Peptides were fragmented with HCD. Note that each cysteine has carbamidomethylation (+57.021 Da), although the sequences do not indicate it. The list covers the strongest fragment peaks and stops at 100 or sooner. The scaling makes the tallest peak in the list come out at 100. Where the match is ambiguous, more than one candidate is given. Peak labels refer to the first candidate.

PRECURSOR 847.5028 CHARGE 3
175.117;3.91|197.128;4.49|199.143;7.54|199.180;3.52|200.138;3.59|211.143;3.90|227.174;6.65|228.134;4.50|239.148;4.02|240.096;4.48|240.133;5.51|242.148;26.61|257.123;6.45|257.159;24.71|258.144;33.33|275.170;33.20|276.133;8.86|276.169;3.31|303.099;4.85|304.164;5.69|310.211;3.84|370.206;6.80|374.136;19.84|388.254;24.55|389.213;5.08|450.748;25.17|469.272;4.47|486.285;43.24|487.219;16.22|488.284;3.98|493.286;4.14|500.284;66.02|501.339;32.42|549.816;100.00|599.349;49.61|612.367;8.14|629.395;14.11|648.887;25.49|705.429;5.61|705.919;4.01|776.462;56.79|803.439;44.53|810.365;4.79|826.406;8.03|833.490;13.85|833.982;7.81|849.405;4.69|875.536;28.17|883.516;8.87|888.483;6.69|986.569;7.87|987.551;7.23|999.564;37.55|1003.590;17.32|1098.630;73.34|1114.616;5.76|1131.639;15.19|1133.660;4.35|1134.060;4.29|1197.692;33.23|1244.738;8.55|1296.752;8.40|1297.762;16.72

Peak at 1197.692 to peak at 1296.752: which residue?
The separation is 99.060, consistent with valine (V) at residue mass 99.068.

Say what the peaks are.
197.128 int. PV, 199.143 int. VV, 199.180 int. LI-CO, 200.138 int. QV-CO, 211.143 b2, 227.174 int. LI, 228.134 int. QV, 242.148 int. LQ, 257.123 int. QQ, 257.159 y2-H2O, 258.144 y2-NH3, 275.170 y2, 276.133 int. FQ, 310.211 b3, 370.206 int. LQQ, 388.254 y3, 469.272 int. VLQQ, 488.284 int. VFQL, 501.339 y4, 612.367 y5-NH3, 629.395 y5, 776.462 y6, 803.439 b8, 875.536 y7, 986.569 y8-NH3, 999.564 b10, 1003.590 y8, 1098.630 b11, 1114.616 y9-NH3, 1131.639 y9, 1197.692 b12, 1244.738 y10, 1296.752 b13

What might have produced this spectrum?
{"LPVPQGPNPVVVVLQQVFQLIQK": "very likely"}

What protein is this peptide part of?
Importin-13 (IPO13, O94829), residues 668 to 690.

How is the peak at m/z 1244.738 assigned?
The ion at m/z 1244.738 is y10, corresponding to the last 10 residues (LQQVFQLIQK), charge 1+.

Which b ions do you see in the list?
b2, b3, b8, b10, b11, b12 and b13.